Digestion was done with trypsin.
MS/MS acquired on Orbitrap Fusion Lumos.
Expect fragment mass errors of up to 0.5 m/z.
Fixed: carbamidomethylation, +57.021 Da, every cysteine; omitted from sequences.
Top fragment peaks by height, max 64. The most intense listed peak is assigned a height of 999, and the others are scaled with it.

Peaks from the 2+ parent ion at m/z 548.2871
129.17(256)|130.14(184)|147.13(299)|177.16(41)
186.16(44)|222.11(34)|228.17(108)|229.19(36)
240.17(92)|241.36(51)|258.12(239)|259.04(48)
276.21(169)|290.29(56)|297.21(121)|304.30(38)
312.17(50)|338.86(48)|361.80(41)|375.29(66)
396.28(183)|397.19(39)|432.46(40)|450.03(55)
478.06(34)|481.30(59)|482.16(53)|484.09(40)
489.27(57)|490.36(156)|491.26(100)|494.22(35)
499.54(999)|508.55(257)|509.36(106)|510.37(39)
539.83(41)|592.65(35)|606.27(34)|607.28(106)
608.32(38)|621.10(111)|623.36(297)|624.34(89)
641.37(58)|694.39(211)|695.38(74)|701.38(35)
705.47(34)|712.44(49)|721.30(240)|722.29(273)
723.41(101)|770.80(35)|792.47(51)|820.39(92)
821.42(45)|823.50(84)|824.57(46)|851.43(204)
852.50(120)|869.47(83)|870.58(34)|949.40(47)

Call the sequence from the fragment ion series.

The precursor's neutral mass is 1094.560 Da, given m/z 548.2871 and charge 2+.

We read the y series from the C-terminus, starting from water plus a proton (19.018):
y1 147.13: +128.11 = K/Q
y2 276.21: +129.08 = E
y3 375.29: +99.08 = V
y4 489.27: +113.98 = N
y6 701.38: +212.11 = a gap that could be D + P, or L/I + V
Remaining mass between the last y ion and MH+: 394.19 = a gap, left open

From a start of one proton (1.007), the b ions read from the N-terminal end:
b2 228.17: +227.16 = a gap that could be A + R, or K/Q + V, or L/I + N
b4 494.22: +266.05 = a gap that could be E + H
b5 607.28: +113.06 = L/I
b6 721.30: +114.02 = N
b7 820.39: +99.09 = V
b8 949.40: +129.01 = E
From the end of the b ladder to the whole peptide (MH+, less water): 128.16 = K/Q

The complement of y 701.38 lies 167.02 from b 228.17: a gap, left open
The complement of y 701.38 lies 99.03 from b 494.22: V

Putting the steps together: {227.16}{167.02}VLNVE(K/Q). This is not a full sequence. L stands for leucine or isoleucine, which have the same mass.

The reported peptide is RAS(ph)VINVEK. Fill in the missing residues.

The gap of 227.16 is RA, calculated 227.138.
The gap of 167.02 is S(ph), calculated 166.998.
Its calculated mass is 1094.549 Da, and the precursor gives 1094.560.

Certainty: near certain
Assignments:
m/z 129.17: a1 or y1-H2O
m/z 147.13: y1
m/z 228.17: b2
m/z 258.12: y2-H2O
m/z 276.21: y2
m/z 297.21: b3-H3PO4
m/z 312.17: b6-H3PO4++
m/z 375.29: y3
m/z 396.28: b4-H3PO4
m/z 397.19: b4-H3PO4 isotope
m/z 489.27: y4
m/z 494.22: b4
m/z 499.54: precursor-H3PO4++
m/z 607.28: b5
m/z 608.32: b5 isotope
m/z 623.36: b6-H3PO4
m/z 624.34: b6-H3PO4 isotope
m/z 701.38: y6
m/z 721.30: b6
m/z 820.39: b7
m/z 821.42: b7 isotope
m/z 851.43: b8-H3PO4 or y7-NH3
m/z 949.40: b8